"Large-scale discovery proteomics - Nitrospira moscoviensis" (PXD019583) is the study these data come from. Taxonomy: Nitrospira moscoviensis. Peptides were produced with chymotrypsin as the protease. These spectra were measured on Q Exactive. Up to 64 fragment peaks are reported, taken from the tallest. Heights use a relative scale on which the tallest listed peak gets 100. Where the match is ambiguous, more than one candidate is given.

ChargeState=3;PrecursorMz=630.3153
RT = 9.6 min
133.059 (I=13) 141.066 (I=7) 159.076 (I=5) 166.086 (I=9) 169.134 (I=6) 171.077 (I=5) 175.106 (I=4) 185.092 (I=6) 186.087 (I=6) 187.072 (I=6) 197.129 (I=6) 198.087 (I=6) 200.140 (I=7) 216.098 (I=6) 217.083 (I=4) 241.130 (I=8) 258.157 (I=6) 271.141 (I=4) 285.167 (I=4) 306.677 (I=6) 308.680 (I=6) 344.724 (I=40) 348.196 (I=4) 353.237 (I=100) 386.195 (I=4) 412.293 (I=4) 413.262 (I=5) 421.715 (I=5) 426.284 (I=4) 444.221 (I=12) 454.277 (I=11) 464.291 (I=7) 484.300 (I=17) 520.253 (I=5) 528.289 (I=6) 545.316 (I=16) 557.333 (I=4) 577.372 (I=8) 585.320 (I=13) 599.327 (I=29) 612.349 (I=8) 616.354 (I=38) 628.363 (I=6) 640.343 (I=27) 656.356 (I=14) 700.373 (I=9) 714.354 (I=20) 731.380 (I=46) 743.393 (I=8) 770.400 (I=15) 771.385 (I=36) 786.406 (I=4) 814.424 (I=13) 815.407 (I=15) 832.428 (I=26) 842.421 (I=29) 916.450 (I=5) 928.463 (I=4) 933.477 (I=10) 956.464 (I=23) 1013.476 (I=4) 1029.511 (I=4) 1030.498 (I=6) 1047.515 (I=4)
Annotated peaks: y1 133.06, a2 159.08, int(PV-CO) 169.13, int(AN) 186.09, b2 187.07, int(PV) 197.13, int(NT-H2O) 198.09, int(AK) 200.14, int(NT) 216.10, int(DT) 217.08, int(TR) 258.16, b5(2+) 271.14, int(AGR) 285.17, y6(2+) 308.68, b7(2+) 386.20, int(GRAK) 413.26, b8(2+) 421.72, b4 444.22, int(TRPV) 454.28, b10-H2O(2+) 520.25, y5-NH3 528.29, y5 545.32, y6-NH3 599.33, a6 612.35, y6 616.35, b6 640.34, y7-NH3 714.35, y7 731.38, a7 743.39, b7 771.39, y8-H2O 814.42, y8-NH3 815.41, y8 832.43, b8 842.42, y9-NH3 916.45, a9 928.46, y9 933.48, b9 956.46, y10-H2O 1029.51, y10-NH3 1030.50, y10 1047.52
Peptide matches:
1. ADTRPVMANTTDAGRAKN (99%)
Chemical formula: C75H129N27O28S; Monoisotopic mass: 1887.9221 Da; Bonds covered: 12 of 17; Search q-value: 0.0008; Organism: Nitrospira moscoviensis; Observed mass: 1887.924 Da; Specificity: one end was not made by the enzyme; Order not shown by the fragments: A1-D2, T3-R4, G14-K17